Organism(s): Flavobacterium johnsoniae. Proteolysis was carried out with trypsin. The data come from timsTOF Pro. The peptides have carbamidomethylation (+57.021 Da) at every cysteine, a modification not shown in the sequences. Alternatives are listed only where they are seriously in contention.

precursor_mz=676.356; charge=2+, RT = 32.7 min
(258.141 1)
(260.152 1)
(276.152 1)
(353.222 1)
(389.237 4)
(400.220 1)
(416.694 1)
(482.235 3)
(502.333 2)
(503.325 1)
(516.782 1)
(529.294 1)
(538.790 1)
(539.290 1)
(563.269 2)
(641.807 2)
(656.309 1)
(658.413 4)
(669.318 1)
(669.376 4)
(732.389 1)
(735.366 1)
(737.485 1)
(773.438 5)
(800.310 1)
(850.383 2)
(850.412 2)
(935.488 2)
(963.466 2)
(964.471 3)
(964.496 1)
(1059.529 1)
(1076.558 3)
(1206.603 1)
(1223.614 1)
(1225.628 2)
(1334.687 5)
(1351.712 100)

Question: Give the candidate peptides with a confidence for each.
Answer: KGETYN[Deamidated]GVLLEK (98%)

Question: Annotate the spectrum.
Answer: 258.141 is y2-18; 276.152 is y2; 389.237 is y3; 416.694 is b8-18(2+); 482.235 is b9(2+); 502.333 is y4; 538.790 is b10(2+); 539.290 is b10(2+)+i; 658.413 is y6; 773.438 is y7; 850.383 is b8; 963.466 is b9; 964.471 is b9+i; 1059.529 is b10-17; 1076.558 is b10; 1206.603 is y11-17; 1223.614 is y11; 1351.712 is p